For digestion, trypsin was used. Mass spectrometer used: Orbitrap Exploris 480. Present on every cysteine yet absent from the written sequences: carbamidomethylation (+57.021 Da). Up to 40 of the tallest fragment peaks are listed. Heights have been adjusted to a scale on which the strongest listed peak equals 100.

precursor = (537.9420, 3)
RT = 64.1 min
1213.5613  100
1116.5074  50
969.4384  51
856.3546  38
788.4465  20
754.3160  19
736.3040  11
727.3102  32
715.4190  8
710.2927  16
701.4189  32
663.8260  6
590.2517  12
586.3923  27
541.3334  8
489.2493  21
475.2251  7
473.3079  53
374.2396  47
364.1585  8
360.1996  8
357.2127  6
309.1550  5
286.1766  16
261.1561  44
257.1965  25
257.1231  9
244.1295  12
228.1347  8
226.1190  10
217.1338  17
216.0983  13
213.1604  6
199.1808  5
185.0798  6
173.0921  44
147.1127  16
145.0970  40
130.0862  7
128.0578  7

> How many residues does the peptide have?
A total of 14 residues.

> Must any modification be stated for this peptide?
No modifications to list.

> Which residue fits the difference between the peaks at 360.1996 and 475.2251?
Taking the difference yields 115.0255, in agreement with aspartate (D), residue mass 115.0269.

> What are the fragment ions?
360.1996 [y3]; 475.2251 [y4]; 590.2517 [y5]; 727.3102 [y6]; 364.1585 [y6 2+]; 856.3546 [y7]; 969.4384 [y8]; 1116.5074 [y9]; 1213.5613 [y10]; 663.8260 [y11 2+]; 173.0921 [b2]; 286.1766 [b3]; 710.2927 [y6-NH3]; 145.0970 [a2]

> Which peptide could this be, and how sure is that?
TALIPFLEHDDANR
Reliability: 99%
Competing matches: none

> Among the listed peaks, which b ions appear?
b2 and b3.

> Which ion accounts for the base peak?
At m/z 1213.5613 the ion is y10, which denotes the last 10 residues (PFLEHDDANR), charge 1+.